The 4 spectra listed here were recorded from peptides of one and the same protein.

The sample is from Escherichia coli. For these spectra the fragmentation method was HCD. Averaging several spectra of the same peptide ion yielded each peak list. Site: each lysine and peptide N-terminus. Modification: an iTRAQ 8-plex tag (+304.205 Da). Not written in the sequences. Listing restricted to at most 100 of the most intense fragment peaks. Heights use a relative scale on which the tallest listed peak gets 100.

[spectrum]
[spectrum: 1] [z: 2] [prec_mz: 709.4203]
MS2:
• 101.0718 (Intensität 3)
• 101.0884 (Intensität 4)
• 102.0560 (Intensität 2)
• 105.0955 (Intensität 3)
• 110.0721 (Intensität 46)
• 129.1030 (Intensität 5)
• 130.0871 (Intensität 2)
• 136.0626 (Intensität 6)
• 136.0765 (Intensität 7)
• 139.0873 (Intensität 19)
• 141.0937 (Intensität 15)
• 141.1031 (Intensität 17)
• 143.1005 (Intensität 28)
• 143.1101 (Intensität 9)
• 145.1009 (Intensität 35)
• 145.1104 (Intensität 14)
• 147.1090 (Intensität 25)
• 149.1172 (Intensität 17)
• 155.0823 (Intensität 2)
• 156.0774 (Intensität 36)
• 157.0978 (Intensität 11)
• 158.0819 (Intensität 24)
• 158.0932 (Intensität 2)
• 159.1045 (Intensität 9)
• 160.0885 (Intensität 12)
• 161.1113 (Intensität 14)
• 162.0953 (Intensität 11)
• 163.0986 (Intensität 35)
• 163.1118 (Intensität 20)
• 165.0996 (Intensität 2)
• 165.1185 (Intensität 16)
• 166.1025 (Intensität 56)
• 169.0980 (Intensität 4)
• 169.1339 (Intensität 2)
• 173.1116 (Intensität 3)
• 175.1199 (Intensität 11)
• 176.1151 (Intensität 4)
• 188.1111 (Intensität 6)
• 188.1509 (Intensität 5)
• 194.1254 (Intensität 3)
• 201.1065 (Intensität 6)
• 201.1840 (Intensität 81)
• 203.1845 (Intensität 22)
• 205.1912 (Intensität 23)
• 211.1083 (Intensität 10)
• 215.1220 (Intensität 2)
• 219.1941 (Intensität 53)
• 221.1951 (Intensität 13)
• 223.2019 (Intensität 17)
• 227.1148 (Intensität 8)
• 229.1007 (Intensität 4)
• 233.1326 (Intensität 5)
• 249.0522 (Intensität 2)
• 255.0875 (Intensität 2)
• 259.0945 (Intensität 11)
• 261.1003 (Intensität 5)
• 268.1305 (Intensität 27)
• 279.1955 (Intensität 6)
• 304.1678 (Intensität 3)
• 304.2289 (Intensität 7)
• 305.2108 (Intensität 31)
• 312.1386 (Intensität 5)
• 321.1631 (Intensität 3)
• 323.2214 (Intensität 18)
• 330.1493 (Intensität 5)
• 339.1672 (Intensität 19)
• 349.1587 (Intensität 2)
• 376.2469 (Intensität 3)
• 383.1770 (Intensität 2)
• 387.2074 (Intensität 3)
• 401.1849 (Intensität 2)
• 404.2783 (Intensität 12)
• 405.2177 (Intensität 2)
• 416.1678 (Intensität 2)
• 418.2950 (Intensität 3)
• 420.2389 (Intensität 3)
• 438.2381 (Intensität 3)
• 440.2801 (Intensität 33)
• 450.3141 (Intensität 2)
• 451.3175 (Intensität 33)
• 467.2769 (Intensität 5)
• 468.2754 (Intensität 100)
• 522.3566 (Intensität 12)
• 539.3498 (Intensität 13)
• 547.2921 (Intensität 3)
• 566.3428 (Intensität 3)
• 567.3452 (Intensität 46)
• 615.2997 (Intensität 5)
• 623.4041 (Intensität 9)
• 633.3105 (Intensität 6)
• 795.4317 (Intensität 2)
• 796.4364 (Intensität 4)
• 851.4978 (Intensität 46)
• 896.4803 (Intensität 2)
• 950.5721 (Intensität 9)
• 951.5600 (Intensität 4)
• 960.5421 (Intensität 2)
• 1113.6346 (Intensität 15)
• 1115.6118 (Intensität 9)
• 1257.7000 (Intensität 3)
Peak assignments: 451.32 y1 +K; 522.36 y2 +A; 623.40 y3 +T; 851.50 y5 +PM; 950.57 y6 +V; 468.28 b1 +Y; 567.35 b2 +V; 795.43 b4 +PM; 896.48 b5 +T; 467.28 y6-17(2+); 440.28 a1; 539.35 a2; 312.14 int. PMT-18; 330.15 int. PMT; 401.18 int. PMTA; 136.08 Y immonium; 305.21 tag ion; 951.56 y6 isotope
Leading candidate: YVPMTAK
Conf.: 99%

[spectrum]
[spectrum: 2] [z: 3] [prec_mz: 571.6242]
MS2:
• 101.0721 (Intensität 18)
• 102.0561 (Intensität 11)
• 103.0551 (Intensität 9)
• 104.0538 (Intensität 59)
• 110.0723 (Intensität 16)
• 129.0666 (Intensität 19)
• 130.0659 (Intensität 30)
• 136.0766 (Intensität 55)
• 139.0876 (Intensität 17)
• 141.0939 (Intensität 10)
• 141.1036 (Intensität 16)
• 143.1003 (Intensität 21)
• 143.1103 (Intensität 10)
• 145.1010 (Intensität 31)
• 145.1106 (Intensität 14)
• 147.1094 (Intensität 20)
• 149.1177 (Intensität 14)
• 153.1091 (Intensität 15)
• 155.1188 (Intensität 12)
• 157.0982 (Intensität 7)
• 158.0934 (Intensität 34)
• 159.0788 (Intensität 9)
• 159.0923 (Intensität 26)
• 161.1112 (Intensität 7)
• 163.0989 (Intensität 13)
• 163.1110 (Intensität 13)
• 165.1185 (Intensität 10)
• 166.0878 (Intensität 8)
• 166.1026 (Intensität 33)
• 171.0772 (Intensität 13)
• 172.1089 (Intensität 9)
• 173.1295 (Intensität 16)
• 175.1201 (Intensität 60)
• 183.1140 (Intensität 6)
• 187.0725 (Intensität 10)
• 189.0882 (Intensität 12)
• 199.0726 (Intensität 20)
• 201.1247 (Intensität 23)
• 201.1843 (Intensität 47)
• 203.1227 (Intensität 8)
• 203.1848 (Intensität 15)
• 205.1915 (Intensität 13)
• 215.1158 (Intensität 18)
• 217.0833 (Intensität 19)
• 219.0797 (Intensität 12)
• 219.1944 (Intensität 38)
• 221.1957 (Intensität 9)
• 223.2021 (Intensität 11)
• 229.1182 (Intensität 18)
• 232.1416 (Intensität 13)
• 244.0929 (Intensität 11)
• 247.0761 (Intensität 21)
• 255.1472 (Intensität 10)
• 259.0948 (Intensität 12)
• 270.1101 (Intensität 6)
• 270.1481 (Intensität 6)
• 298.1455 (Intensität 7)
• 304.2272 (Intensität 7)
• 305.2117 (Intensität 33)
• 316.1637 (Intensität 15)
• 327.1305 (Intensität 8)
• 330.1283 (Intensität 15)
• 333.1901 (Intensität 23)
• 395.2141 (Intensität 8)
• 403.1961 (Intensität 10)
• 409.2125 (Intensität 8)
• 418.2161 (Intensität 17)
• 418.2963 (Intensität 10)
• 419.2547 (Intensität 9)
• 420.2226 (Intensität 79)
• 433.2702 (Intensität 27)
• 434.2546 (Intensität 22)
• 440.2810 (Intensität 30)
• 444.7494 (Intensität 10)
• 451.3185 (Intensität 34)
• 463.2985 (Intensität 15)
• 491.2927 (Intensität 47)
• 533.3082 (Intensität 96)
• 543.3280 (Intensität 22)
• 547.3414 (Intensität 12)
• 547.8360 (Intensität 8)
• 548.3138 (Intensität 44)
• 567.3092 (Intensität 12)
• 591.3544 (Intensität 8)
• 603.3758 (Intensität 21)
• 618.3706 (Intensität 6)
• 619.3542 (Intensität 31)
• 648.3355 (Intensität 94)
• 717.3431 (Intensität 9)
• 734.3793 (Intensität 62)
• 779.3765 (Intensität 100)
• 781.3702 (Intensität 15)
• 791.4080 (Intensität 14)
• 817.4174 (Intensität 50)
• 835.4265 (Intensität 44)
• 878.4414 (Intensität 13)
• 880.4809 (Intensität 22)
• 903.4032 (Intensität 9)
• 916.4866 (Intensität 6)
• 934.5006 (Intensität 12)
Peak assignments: 175.12 y1 +R; 232.14 y2 +G; 333.19 y3 +T; 420.22 y4 +S; 533.31 y5 +L; 648.34 y6 +D; 779.38 y7 +M; 878.44 y8 +V; 491.29 b1 +W; 548.31 b2 +G; 619.35 b3 +A; 734.38 b4 +D; 835.43 b5 +T; 934.50 b6 +V; 158.09 y1-17; 215.12 y2-17; 316.16 y3-17; 403.20 y4-17; 817.42 b5-18; 916.49 b6-18; 463.30 a1; 591.35 a3; 101.07 int. GA-28; 129.07 int. GA; 159.08 int. TG; 171.08 int. ST-18; 173.13 int. TV-28; 183.11 int. TV-18; 187.07 int. AD; 189.09 int. ST; 199.07 int. DT-18; 201.12 int. TV; 217.08 int. DT; 219.08 int. MD-28; 229.12 int. DL; 244.09 int. GAD; 247.08 int. MD; 104.05 M immonium; 159.09 W immonium; 305.21 tag ion
Leading candidate: WGADTVMDLSTGR
Conf.: 99%

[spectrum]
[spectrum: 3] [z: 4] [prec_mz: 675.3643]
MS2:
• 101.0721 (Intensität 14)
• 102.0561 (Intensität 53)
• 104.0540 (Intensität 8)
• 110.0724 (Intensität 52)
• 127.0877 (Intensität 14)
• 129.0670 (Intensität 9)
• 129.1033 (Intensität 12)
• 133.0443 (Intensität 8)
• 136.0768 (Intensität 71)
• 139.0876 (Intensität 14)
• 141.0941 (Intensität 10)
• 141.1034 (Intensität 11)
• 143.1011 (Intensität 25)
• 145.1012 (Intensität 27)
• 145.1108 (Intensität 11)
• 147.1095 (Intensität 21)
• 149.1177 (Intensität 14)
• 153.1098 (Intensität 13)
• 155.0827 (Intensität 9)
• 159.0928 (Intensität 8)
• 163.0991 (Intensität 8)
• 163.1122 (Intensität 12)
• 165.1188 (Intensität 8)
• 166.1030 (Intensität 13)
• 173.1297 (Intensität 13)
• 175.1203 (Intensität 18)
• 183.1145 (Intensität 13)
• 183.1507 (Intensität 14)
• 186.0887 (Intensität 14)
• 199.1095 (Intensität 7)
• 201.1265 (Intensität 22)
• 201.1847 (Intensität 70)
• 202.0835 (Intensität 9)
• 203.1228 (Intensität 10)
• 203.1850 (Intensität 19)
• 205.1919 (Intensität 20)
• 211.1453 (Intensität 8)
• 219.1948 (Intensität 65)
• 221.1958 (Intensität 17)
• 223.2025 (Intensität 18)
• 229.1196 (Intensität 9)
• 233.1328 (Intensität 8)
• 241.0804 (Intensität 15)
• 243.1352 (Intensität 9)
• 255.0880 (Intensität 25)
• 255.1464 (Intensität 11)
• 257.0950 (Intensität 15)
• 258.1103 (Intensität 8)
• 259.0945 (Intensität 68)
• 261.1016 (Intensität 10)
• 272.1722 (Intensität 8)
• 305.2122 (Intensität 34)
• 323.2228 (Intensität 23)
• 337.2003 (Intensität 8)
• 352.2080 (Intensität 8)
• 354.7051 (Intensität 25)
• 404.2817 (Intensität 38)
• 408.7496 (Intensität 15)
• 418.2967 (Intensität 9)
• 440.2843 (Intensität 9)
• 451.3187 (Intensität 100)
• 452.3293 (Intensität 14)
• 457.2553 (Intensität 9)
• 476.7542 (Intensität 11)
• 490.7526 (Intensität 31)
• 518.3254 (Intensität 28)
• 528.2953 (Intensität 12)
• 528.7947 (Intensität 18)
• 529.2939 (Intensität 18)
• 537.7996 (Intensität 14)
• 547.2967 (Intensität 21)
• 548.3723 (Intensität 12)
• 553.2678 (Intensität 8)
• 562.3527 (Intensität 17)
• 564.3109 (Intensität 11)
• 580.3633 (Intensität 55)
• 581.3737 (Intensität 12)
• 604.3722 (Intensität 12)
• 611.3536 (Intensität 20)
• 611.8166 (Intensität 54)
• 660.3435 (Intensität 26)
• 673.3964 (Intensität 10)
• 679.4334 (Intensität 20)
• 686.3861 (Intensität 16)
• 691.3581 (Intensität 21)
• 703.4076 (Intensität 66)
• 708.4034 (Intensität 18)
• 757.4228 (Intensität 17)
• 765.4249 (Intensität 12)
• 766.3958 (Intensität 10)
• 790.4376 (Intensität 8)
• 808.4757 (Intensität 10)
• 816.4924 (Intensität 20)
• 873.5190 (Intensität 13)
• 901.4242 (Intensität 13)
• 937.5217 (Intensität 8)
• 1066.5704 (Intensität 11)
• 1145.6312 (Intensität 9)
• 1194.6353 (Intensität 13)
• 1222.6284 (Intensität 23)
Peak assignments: 451.32 y1 +K; 580.36 y2 +E; 679.43 y3 +V; 808.48 y4 +E; 937.52 y5 +E; 1066.57 y6 +E; 404.28 b1 +V; 518.33 b2 +N; 703.41 b4 +AN; 816.49 b5 +I; 873.52 b6 +G; 1145.63 b9 +NSA; 562.35 y2-18; 686.39 b4-17; 102.06 E immonium; 305.21 tag ion; 452.33 y1 isotope; 581.37 y2 isotope
Leading candidate: VNANIGNSAVTSSIEEEVEK
Conf.: 99%

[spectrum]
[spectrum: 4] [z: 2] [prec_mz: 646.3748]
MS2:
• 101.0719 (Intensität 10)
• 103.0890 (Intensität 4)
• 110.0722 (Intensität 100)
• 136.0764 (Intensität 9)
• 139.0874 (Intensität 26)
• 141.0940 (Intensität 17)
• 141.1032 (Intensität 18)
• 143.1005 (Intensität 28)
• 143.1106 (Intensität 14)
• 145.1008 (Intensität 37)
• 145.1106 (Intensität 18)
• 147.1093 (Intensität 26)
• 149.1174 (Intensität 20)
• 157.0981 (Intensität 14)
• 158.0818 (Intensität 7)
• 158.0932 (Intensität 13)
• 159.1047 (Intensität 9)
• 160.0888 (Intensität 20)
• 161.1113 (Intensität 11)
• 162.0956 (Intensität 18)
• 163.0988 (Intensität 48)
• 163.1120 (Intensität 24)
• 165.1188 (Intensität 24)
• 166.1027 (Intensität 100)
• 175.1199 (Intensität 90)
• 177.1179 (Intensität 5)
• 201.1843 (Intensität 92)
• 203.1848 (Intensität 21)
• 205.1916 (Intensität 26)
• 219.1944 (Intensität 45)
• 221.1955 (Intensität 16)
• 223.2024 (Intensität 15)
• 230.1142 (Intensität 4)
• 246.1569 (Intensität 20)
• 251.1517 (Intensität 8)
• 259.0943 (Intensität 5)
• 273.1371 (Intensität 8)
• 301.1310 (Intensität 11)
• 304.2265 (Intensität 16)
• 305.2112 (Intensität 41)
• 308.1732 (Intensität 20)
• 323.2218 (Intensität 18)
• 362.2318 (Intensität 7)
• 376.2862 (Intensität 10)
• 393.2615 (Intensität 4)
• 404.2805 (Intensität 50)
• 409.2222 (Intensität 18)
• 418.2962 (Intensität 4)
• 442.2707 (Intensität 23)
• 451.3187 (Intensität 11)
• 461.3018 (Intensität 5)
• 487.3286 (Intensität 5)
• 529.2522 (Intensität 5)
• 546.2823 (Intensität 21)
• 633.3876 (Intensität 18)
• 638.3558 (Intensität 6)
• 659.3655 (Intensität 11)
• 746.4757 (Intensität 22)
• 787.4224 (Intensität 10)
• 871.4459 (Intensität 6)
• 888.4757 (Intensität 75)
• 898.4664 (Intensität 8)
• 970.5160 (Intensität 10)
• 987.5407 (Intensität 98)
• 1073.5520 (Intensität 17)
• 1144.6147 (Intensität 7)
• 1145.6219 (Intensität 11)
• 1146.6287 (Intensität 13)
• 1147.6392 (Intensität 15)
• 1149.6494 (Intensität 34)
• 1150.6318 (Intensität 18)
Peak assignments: 175.12 y1 +R; 246.16 y2 +A; 409.22 y3 +Y; 546.28 y4 +H; 659.37 y5 +L; 787.42 y6 +Q; 888.48 y7 +T; 404.28 b1 +V; 633.39 b3 +TQ; 746.48 b4 +L; 442.27 b5(2+) +H; 158.09 y1-17; 529.25 y4-17; 871.45 y7-17; 376.29 a1; 101.07 Q immonium; 110.07 H immonium; 136.08 Y immonium; 305.21 tag ion
Leading candidate: VTQLHYAR
Conf.: 99%

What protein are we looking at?
Phosphomethylpyrimidine synthase (thiC, P30136).

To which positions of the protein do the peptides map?
VTQLHYAR (147-154), VNANIGNSAVTSSIEEEVEK (236-255), WGADTVMDLSTGR (262-274), YVPMTAK (340-346).

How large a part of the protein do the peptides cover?
48 of the 631 residues, or 8%.